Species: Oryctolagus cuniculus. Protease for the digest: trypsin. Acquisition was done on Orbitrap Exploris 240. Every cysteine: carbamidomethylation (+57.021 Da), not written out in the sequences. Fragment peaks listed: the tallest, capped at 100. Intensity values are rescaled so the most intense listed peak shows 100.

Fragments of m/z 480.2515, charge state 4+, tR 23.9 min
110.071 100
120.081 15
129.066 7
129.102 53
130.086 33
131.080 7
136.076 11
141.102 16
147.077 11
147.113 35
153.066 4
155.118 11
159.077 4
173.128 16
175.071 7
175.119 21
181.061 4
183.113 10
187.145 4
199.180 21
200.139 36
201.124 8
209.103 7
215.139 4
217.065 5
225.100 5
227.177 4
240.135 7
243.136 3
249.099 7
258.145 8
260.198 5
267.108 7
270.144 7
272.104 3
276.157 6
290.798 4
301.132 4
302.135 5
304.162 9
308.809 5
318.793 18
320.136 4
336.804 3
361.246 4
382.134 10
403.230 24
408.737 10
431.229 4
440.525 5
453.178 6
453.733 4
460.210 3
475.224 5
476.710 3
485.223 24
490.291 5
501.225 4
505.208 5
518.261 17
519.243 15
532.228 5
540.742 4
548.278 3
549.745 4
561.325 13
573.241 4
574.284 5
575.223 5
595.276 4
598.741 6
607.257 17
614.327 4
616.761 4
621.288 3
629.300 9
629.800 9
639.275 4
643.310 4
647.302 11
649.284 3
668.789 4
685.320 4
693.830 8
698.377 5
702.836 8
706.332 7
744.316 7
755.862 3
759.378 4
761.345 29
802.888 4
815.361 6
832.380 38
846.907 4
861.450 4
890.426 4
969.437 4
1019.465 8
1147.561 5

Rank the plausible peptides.
IISSIEQKEENKGGEEK, probability 0.99

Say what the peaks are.
129.10 y1-H2O
147.11 y1
130.09 y1-NH3
199.18 a2
519.24 y5
629.80 y11-NH3++
629.30 y11-H2O++
693.83 y12-H2O++
258.15 y2-H2O
702.84 y12++
1019.47 y9
276.16 y2
1147.56 y10
574.28 y10++
227.18 b2
890.43 y8
501.23 y5-H2O
759.38 y13++
802.89 y14++
548.28 b15+++
Probably co-isolated: NIDEHANEDVER, charge 3, m/z 480.88; its peaks: y1 175.12, y2 304.16, y3 403.23, y4 518.26, y5 647.30, y6 761.35, y7 832.38, y8 969.44